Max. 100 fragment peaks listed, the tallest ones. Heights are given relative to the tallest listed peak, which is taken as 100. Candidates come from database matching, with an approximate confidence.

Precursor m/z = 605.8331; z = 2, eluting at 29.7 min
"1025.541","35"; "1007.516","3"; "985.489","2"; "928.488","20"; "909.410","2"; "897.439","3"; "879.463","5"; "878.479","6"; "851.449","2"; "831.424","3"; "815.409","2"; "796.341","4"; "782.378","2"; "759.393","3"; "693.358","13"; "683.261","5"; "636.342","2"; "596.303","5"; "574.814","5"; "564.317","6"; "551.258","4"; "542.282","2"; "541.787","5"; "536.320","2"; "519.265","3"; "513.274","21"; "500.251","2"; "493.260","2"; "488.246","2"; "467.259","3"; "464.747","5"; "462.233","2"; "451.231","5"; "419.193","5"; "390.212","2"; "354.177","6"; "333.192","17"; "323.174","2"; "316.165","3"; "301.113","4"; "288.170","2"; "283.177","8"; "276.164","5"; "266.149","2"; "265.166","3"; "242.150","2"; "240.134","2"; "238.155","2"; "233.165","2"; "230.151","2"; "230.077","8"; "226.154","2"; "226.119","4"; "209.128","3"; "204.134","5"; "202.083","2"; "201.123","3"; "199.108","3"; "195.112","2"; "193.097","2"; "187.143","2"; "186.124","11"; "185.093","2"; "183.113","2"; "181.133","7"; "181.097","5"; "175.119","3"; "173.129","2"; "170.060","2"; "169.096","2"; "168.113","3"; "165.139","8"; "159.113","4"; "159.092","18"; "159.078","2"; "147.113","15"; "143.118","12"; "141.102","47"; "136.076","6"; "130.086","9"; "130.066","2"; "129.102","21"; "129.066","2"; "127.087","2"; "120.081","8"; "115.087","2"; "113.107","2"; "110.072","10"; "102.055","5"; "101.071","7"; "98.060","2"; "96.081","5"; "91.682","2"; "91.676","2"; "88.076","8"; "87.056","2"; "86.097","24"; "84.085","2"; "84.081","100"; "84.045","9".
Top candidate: (cam)-KPPQQLEWK
P(correct): 0.80
Other possibilities: K(cam)PPQQLEWK (0.10)
Positional isomers that this scan does not fully resolve.
Peaks accounted for (top candidate): 84.081 immonium K-NH3; 1025.541 y8; 86.097 immonium L/I; 513.274 y8++; 129.102 y1-H2O; 928.488 y7; 159.092 immonium W; 333.192 y2; 147.113 y1; 693.358 int PPQQLE; 186.124 b1; 130.086 y1-NH3; 84.045 immonium E-H2O; 283.177 b2; 101.071 immonium Q; 564.317 int PPQQL; 354.177 int PQQ; 878.479 b7; 102.055 immonium E; 464.747 y7++; 596.303 int PQQLE; 451.231 int PPQQ; 316.165 y2-NH3; 265.166 b2-H2O; 467.259 int PQQL; 636.342 b5; 462.233 y3; 266.149 b2-NH3; 323.174 int PPQ; 782.378 int PQQLEW

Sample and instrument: The digest was prepared with trypsin. Precursors were fragmented using HCD.